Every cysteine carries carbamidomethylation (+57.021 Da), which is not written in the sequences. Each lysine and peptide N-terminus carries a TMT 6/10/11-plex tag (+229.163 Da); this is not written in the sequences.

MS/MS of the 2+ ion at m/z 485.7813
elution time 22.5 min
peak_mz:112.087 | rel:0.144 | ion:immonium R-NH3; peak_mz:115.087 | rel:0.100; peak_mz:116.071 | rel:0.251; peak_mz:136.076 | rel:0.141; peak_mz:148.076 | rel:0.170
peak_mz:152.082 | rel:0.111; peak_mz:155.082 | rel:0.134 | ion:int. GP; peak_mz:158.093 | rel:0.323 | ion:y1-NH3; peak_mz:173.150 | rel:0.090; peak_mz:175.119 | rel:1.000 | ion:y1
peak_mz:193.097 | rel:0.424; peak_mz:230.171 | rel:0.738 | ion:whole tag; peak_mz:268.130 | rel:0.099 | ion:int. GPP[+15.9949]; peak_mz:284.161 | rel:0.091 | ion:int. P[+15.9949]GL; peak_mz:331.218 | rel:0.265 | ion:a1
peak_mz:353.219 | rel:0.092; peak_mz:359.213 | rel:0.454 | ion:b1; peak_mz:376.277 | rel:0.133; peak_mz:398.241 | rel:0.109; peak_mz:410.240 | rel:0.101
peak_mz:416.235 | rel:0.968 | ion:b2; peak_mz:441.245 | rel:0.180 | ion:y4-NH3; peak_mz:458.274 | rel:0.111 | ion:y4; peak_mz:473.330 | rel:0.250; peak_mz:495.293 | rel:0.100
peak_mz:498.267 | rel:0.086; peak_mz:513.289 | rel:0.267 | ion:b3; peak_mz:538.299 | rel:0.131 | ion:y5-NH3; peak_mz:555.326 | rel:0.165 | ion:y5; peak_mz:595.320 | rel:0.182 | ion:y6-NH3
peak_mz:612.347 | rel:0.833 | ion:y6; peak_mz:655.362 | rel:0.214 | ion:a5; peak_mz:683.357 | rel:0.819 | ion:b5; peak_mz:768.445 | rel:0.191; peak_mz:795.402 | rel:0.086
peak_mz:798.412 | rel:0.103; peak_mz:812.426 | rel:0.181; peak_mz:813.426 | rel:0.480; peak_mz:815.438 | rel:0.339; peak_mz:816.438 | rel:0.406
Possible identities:
* EGPP[+15.9949]GLR - 0.75
* none of these - 0.25

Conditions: Organism of origin: Mus musculus. Conditions of this sample: material: skeletal muscle. For digestion, trypsin was used. Acquisition instrument: Q Exactive HF.